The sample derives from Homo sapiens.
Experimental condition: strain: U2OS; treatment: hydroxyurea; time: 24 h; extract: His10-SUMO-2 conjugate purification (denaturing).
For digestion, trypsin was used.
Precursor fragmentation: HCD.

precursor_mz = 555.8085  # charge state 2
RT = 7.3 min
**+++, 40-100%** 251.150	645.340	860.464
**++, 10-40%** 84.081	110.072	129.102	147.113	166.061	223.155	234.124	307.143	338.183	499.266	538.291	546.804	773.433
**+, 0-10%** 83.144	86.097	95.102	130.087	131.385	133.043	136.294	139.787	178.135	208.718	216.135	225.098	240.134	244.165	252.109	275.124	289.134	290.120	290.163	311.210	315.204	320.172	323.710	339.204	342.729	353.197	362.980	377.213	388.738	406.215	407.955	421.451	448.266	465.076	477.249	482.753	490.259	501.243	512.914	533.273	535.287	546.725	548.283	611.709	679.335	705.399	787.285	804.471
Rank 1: LHSKPAAVC[Carbamidomethyl]K
Match confidence: 99%
Modifications: carbamidomethylation on C9
Formula: C48H83N15O13S
Share of listed intensity explained: 79%
Protein: Protein naked cuticle homolog 1 (NKD1, Q969G9)
Location: 4-13
Species: Homo sapiens
Annotated peaks:
m/z 147.11: y1
m/z 307.14: y2
m/z 406.22: y3
m/z 477.25: y4
m/z 548.28: y5
m/z 645.34: y6
m/z 773.43: y7
m/z 860.46: y8
m/z 499.27: y9 2+
m/z 251.15: b2
m/z 338.18: b3
m/z 705.40: b7
m/z 804.47: b8
m/z 482.75: b9 2+
m/z 129.10: y1-H2O
m/z 130.09: y1-NH3
m/z 289.13: y2-H2O
m/z 290.12: y2-NH3
m/z 490.26: y9-H2O 2+
m/z 320.17: b3-H2O
m/z 448.27: b4-H2O
m/z 223.16: a2
m/z 546.80: precursor-H2O 2+
m/z 216.14: internal-SK
m/z 225.10: internal-HS
m/z 240.13: internal-PAA
m/z 339.20: internal-PAAV
m/z 84.08: K-NH3 immonium
m/z 86.10: L/I immonium
m/z 110.07: H immonium
m/z 133.04: C(cam) immonium